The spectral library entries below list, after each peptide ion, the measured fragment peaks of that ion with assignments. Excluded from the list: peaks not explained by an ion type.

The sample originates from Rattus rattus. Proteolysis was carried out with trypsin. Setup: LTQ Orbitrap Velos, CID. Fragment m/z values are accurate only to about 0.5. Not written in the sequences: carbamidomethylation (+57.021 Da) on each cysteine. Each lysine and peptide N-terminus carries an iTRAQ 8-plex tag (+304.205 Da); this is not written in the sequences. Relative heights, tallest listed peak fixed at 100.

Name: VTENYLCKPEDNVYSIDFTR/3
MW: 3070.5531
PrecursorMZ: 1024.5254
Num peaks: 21
404.37 27 b1
423.32 36 y3
538.29 13 y4
738.48 19 y6
748.50 18 b4
809.21 29 b8++
901.56 34 y7
902.59 15 y7 M+1
911.57 32 b5
922.31 13 b10++
944.91 15 y13++
979.48 38 b11++
1114.65 72 y9
1115.63 48 y9 M+1
1184.67 19 b7
1219.92 14 y17++
1229.56 20 y10
1325.36 22 b17++
1334.99 52 y19++
1455.62 100 y12
1456.74 69 y12 M+1
Confidence: 99%